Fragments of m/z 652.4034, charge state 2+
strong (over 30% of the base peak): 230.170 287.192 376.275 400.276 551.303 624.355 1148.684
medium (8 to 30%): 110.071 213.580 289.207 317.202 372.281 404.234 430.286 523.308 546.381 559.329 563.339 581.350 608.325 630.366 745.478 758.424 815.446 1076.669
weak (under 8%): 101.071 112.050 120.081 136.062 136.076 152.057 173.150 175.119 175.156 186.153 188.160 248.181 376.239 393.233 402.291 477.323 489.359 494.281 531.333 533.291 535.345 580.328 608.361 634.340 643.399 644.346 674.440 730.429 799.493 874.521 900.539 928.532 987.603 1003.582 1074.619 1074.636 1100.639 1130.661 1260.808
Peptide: [TMT6plex]-SLEAQGIK[TMT6plex]
Chance of being right: 99%
Elemental formula: C52[13C]8H104N12[15N]2O17
Precursor mass error: +0.7 ppm
Share of listed intensity explained: 38%
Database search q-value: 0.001
Protein match: Eukaryotic translation initiation factor 5B (EIF5B, O60841)
Location: 66-73
Organism: Homo sapiens
Termini: one end was not made by the enzyme
Peak annotations:
101.071,Imm-Q
230.170,intact tag
289.207,a1+
317.202,b1+
376.275,y1+
402.291,a2+
430.286,b2+
489.359,y2+
531.333,a3+
546.381,y3+
559.329,b3+
630.366,b4+
643.399,prec-H2O++
674.440,y4+
730.429,a5+
745.478,y5+
758.424,b5+
815.446,b6+
874.521,y6+
900.539,a7+
928.532,b7+
987.603,y7+

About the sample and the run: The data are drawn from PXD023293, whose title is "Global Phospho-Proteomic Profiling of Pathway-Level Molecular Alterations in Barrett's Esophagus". The sample analysed here came from Homo sapiens. Sample conditions: material: esophageal biopsy; multiplexed: Barrett's esophagus, paired adjacent normal and non-Barrett's control biopsies. Proteins were digested with trypsin. Measured on Q Exactive HF-X. Fragment m/z values are singly charged equivalents where a charge could be assigned, and as recorded otherwise.